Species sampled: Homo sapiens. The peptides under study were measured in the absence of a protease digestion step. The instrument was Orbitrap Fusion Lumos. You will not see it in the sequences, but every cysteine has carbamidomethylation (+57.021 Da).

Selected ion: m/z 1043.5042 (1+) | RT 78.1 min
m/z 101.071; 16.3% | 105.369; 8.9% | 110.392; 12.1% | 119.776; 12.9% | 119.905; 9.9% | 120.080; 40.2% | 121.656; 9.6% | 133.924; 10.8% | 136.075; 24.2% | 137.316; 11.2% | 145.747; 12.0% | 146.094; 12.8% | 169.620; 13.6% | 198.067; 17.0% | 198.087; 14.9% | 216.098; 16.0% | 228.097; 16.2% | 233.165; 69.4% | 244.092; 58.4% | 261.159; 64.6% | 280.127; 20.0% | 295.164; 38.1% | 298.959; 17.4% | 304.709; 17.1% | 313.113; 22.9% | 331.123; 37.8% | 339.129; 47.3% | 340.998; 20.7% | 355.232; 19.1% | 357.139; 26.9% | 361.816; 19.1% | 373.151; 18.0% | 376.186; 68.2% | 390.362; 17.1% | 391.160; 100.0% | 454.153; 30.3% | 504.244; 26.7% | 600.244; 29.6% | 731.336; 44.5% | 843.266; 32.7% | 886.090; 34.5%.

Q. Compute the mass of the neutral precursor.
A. Evaluating 1 × (m/z − 1.00728) gives 1042.497 Da.

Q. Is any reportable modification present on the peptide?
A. No, none.

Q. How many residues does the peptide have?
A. Its length is 9 residues.

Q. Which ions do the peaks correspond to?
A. 391.160 = internal-FDQ, 233.165 = a2, 376.186 = b3, 261.159 = b2, 731.336 = b7-H2O, 120.080 = immonium F, 295.164 = y2, 331.123 = internal-DQS, 504.244 = b4, 136.075 = immonium Y, 313.113 = internal-DQS-H2O, 101.071 = immonium Q

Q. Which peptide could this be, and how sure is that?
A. IFDQSGTYL (fairly high)

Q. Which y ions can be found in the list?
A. y2.